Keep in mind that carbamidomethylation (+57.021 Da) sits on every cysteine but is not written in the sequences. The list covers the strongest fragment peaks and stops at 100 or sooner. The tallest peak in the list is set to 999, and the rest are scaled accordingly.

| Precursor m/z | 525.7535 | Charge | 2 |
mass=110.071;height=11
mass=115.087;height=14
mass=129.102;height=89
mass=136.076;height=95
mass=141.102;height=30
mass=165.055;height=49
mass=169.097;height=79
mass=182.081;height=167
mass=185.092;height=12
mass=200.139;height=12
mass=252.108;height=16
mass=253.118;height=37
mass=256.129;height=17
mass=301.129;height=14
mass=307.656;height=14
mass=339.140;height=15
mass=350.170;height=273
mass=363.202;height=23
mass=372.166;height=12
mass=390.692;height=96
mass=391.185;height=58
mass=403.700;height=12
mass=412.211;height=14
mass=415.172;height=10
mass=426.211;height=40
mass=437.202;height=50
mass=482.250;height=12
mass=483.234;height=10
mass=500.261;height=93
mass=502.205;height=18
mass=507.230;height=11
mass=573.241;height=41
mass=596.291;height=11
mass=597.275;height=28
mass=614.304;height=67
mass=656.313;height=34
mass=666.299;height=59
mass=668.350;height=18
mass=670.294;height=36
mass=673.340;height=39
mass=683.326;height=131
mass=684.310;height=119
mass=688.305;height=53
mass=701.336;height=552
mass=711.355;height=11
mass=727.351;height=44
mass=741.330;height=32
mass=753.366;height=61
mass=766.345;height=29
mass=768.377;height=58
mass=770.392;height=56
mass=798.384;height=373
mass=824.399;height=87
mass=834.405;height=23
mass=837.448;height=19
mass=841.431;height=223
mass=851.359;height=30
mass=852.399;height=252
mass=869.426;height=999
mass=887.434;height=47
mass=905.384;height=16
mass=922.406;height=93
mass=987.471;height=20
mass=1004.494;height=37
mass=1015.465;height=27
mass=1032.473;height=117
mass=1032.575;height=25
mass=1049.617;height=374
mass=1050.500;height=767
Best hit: KAYHNSPAY, very high, 99%
Explained intensity: 79%
Bond coverage: 8 of 8
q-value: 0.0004
Protein: SWI/SNF-related matrix-associated actin-dependent regulator of chromatin subfamily E member 1 (SMARCE1, Q969G3)
Residues: 131-139
Organism: Homo sapiens
Residues the ladder does not order: none
Peak assignments: immonium H = 110.07, immonium Y = 136.08, internal-PA-CO = 141.10, internal-PA = 169.10, y1 = 182.08, internal-SP = 185.09, b2 = 200.14, internal-HN = 252.11, y2 = 253.12, internal-SPA = 256.13, internal-YH = 301.13, b5 2+ = 307.66, internal-HNS = 339.14, y3 = 350.17, b3 = 363.20, internal-AYH = 372.17, b7-H2O 2+ = 390.69, b7-NH3 2+ = 391.19, internal-YHN = 415.17, b8-H2O 2+ = 426.21, y4 = 437.20, b4-H2O = 482.25, b4-NH3 = 483.23, b4 = 500.26, internal-YHNS = 502.21, b5-H2O = 596.29, b5-NH3 = 597.28, b5 = 614.30, y6-H2O = 670.29, a6 = 673.34, b6-H2O = 683.33, b6-NH3 = 684.31, y6 = 688.31, b6 = 701.34, a7 = 770.39, b7 = 798.38, a8 = 841.43, y7 = 851.36, b8-NH3 = 852.40, b8 = 869.43, y8-NH3 = 905.38, y8 = 922.41, precursor = 1050.50

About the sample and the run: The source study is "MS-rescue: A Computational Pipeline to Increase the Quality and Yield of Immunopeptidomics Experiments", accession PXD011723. organism=Homo sapiens. Conditions of this sample: strain: Jurkat; material: cells; health: T-cell acute lymphoblastic leukemia; treatment: lysis with sodium deoxycholate; dose: 0.25% (w/v); extract: HLA class I immunoprecipitation (W6/32); fraction: pooled odd fractions. There was no protease digestion in this experiment. Mass spectrometer: Orbitrap Fusion Lumos.